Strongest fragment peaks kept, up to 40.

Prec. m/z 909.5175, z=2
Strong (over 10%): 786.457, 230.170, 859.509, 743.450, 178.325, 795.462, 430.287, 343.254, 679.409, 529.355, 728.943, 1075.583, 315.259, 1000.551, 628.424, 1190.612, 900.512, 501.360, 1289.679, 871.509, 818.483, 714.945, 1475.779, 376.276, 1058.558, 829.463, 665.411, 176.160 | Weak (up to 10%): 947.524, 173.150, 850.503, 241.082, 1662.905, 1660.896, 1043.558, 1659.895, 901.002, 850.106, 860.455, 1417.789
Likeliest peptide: [TMT6plex]-LSVVDQEK[Succinyl]VDK[TMT6plex]
How sure: 0.85
Close rivals: anything else, 0.15
Modifications: a TMT 6/10/11-plex tag on the N-terminus, succinylation on K8 and a TMT 6/10/11-plex tag on K11 | Formula: C74[13C]8H138N16[15N]2O27 | Explained intensity: 52% | Backbone bonds with an ion: 8 of 10 | From protein: Beta-enolase (Eno3, P21550) | Residues: 82-92 | Measured neutral mass: 1817.020 Da | Order taken from the database: K8-D10
Annotated peaks: 230.170 is cleaved tag, 743.450 is b5, 430.287 is b2, 343.254 is b1, 529.355 is b3, 1075.583 is y6, 315.259 is a1, 1000.551 is b7, 628.424 is b4, 1190.612 is y7, 900.512 is prec-H2O 2+, 501.360 is a3, 1289.679 is y8, 871.509 is b6, 818.483 is y4, 1475.779 is y10, 376.276 is y1, 1058.558 is y6-NH3, 947.524 is y5, 901.002 is prec-NH3 2+

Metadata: The sample originates from Mus musculus. Recorded for this sample: strain: C57BL/6J; material: quadriceps muscle; extract: TiO2 phosphopeptide enrichment (acetyl-lysine flow-through); sex: male; mixed groups: young, aged, aged + Corylin, pooled reference. The protease here was trypsin. Source instrument: Orbitrap Fusion Lumos.